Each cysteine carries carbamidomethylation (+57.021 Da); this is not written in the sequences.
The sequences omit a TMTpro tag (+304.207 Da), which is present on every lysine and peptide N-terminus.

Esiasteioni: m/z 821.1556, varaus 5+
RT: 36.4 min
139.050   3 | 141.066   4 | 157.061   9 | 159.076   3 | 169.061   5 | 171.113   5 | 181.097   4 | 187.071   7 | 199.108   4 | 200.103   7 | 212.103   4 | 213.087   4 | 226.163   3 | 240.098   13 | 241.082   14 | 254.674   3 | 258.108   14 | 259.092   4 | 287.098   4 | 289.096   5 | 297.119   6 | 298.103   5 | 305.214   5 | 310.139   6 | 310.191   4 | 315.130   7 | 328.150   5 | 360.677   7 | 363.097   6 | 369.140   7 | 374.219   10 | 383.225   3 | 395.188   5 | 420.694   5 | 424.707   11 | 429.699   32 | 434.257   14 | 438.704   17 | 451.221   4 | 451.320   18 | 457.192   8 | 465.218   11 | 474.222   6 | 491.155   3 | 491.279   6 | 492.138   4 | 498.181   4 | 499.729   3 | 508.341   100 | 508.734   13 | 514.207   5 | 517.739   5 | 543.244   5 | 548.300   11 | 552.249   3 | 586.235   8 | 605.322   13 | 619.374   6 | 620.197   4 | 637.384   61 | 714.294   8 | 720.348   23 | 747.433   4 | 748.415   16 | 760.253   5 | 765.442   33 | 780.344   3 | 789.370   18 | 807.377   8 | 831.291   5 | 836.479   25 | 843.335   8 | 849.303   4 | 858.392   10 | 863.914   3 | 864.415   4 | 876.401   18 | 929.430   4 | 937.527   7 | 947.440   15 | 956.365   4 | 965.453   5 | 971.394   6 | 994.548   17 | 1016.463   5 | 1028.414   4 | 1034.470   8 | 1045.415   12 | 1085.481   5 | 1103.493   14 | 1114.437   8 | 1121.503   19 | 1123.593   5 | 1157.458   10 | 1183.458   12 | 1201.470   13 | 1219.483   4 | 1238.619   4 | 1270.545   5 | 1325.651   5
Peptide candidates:
1. EGGGDS[+79.9663]SASSPTEEEQEQGEIGACSDEGTAQEGK (prob. 60%)
2. EGGGDSS[+79.9663]ASSPTEEEQEQGEIGACSDEGTAQEGK (prob. 40%)
The doubt is over which residue is modified.
Protein match: MARCKS-related protein (MARCKSL1, P49006) | Location: 111-144 | Species: Homo sapiens | Measured neutral mass: 4100.742 Da
Marked peaks for the first candidate: 141.066 -> internal-SA-H2O, 159.076 -> internal-SA, 169.061 -> internal-GE-H2O, 171.113 -> internal-IG, 181.097 -> internal-PT-H2O, 187.071 -> internal-GE, 199.108 -> internal-PT, 200.103 -> internal-AQ, 226.163 -> y1^2+, 240.098 -> internal-EQ-H2O, 241.082 -> internal-EE-H2O, 254.674 -> y2^2+, 258.108 -> internal-EQ, 259.092 -> internal-EE, 287.098 -> internal-GGGD, 289.096 -> internal-GAC, 297.119 -> internal-EQG-H2O, 305.214 -> whole tag, 310.139 -> internal-PTE-H2O, 310.191 -> y3-H2O^2+, 315.130 -> internal-EQG, 328.150 -> internal-PTE, 363.097 -> internal-CSD, 374.219 -> y4-H2O^2+, 383.225 -> y4^2+, 434.257 -> b1, 451.320 -> y1, 457.192 -> internal-PTEE, 491.279 -> b2, 492.138 -> internal-CSDE, 508.341 -> y2, 548.300 -> b3, 586.235 -> internal-PTEEE, 605.322 -> b4, 619.374 -> y3-H2O, 637.384 -> y3, 714.294 -> internal-PTEEEQ, 720.348 -> b5, 747.433 -> y4-H2O, 748.415 -> y4-NH3, 765.442 -> y4, 789.370 -> b6-H3PO4, 807.377 -> y13^2+, 836.479 -> y5, 863.914 -> y14^2+, 864.415 -> y14^2+ isotope, 876.401 -> b7-H3PO4, 937.527 -> y6, 947.440 -> b8-H3PO4, 956.365 -> b7-H2O, 994.548 -> y7, 1034.470 -> b9-H3PO4, 1045.415 -> b8, 1114.437 -> b9-H2O, 1121.503 -> b10-H3PO4, 1123.593 -> y8, 1201.470 -> b10-H2O, 1219.483 -> b10, 1238.619 -> y9, 1325.651 -> y10

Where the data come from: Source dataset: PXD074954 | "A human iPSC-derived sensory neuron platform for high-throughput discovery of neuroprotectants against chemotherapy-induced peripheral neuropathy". The sample is from Homo sapiens. Conditions of this sample: run type: fraction series; extract: Fe-NTA phosphopeptide enrichment; fraction: 5. Cleavage enzyme: trypsin. MS2 spectra: HCD, acquired on Orbitrap Ascend.